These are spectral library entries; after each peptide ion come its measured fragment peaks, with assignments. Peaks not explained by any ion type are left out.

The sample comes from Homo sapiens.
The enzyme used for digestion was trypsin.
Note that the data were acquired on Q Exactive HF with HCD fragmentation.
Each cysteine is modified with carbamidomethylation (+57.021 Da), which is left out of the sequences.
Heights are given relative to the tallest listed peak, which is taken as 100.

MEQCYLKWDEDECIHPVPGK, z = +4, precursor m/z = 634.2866
129.1029 30 y1-H2O
130.0868 8 y1-NH3
133.0442 5 imm C(cam)
136.0763 9 imm Y
147.1133 11 y1
155.0822 4 PG internal
159.0918 13 imm W
186.1252 4 y2-H2O
197.1296 3 PV internal
204.1353 16 y2
233.0961 35 a2
235.1209 3 HP internal
240.0997 5 EQ-H2O internal
245.0782 4 DE internal
249.1606 2 y5^2
258.1101 5 EQ internal
261.0906 17 b2
283.1771 8 y3-H2O
289.0988 4 QC internal
296.1059 8 CY-CO internal
301.1880 100 y3
317.6890 8 y6^2
324.1031 7 CY internal
334.1881 5 HPV internal
389.1514 5 b3
400.2583 6 y4
437.1887 5 CYL internal
452.1624 3 QCY internal
454.2457 3 y8^2
497.3092 25 y5
570.6091 4 y14^3
640.7977 3 y11^2
698.3149 7 y12^2
715.9998 5 y17^3
747.4535 4 y7
791.3554 9 y13^2
855.3993 7 y14^2
907.4880 4 y8
911.9401 4 y15^2
993.4816 3 y16^2
1073.4918 4 y17^2
Confidence in the match: very high

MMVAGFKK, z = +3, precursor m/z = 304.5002
120.0814 29 imm F
129.1027 100 y1-H2O
130.0866 10 y1-NH3
147.1134 12 y1
228.1341 4 VAG internal
235.0945 10 a2
240.1529 2 y4^2
257.1978 6 y2-H2O
258.1799 4 y2-NH3
263.0895 4 b2
275.2080 26 y2
275.6716 5 y5^2
325.2057 3 y6^2
333.1941 4 GFK internal
404.2303 4 AGFK internal
479.2995 29 y4
550.3356 85 y5
649.4020 21 y6
Confidence in the match: very high